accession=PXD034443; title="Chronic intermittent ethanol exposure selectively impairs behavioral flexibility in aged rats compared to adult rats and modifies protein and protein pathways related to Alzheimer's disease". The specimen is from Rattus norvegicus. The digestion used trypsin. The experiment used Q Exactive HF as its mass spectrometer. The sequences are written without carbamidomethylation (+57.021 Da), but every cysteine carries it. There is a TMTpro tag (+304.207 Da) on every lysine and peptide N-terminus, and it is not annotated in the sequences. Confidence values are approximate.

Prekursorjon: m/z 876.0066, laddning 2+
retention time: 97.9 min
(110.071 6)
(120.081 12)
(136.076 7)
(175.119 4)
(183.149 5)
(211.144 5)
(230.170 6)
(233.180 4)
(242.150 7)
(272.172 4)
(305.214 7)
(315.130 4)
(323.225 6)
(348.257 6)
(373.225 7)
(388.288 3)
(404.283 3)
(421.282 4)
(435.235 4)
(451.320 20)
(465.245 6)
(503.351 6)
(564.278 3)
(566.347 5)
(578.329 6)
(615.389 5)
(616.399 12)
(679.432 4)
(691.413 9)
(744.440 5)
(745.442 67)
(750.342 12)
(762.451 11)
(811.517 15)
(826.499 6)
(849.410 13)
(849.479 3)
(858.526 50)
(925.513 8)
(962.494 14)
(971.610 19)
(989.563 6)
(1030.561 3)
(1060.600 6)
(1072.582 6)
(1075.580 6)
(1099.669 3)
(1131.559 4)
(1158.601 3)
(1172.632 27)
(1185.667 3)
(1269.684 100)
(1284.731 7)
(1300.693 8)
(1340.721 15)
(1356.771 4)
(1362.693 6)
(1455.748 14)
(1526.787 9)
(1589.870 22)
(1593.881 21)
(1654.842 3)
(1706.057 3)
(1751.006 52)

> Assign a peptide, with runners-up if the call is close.
CLLAYFLDK - 0.99

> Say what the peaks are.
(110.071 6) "unassigned"
(120.081 12) "immonium F"
(136.076 7) "immonium Y"
(175.119 4) "unassigned"
(183.149 5) "unassigned"
(211.144 5) "unassigned"
(230.170 6) "unassigned"
(233.180 4) "unassigned"
(242.150 7) "unassigned"
(272.172 4) "unassigned"
(305.214 7) "intact tag"
(315.130 4) "unassigned"
(323.225 6) "unassigned"
(348.257 6) "unassigned"
(373.225 7) "unassigned"
(388.288 3) "unassigned"
(404.283 3) "unassigned"
(421.282 4) "unassigned"
(435.235 4) "unassigned"
(451.320 20) "y1+"
(465.245 6) "b1+"
(503.351 6) "unassigned"
(564.278 3) "unassigned"
(566.347 5) "y2+"
(578.329 6) "b2+"
(615.389 5) "unassigned"
(616.399 12) "unassigned"
(679.432 4) "y3+"
(691.413 9) "b3+"
(744.440 5) "b4-H2O+"
(745.442 67) "unassigned"
(750.342 12) "unassigned"
(762.451 11) "b4+"
(811.517 15) "unassigned"
(826.499 6) "y4+"
(849.410 13) "unassigned"
(849.479 3) "unassigned"
(858.526 50) "unassigned"
(925.513 8) "b5+"
(962.494 14) "unassigned"
(971.610 19) "unassigned"
(989.563 6) "y5+"
(1030.561 3) "unassigned"
(1060.600 6) "y6+"
(1072.582 6) "b6+"
(1075.580 6) "unassigned"
(1099.669 3) "unassigned"
(1131.559 4) "unassigned"
(1158.601 3) "unassigned"
(1172.632 27) "unassigned"
(1185.667 3) "b7+"
(1269.684 100) "unassigned"
(1284.731 7) "unassigned"
(1300.693 8) "b8+"
(1340.721 15) "unassigned"
(1356.771 4) "unassigned"
(1362.693 6) "unassigned"
(1455.748 14) "unassigned"
(1526.787 9) "unassigned"
(1589.870 22) "unassigned"
(1593.881 21) "unassigned"
(1654.842 3) "unassigned"
(1706.057 3) "unassigned"
(1751.006 52) "precursor+"
Another precursor seems to contribute: TPIEILQADAPPIIVGEEYPR/3 at m/z 875.82, with y1+ 175.119 | y2+ 272.172 | y3+ 435.235 | y4+ 564.278 | b3+ 616.399 | b4+ 745.442 | y6+ 750.342 | y7+ 849.410 | b5+ 858.526 | y8+ 962.494 | b6+ 971.610 | y9+ 1075.580 | b7+ 1099.669 | y10+ 1172.632 | y11+ 1269.684 | y12+ 1340.721 | b10+ 1356.771 | y13+ 1455.748 | y14+ 1526.787 | y15+ 1654.842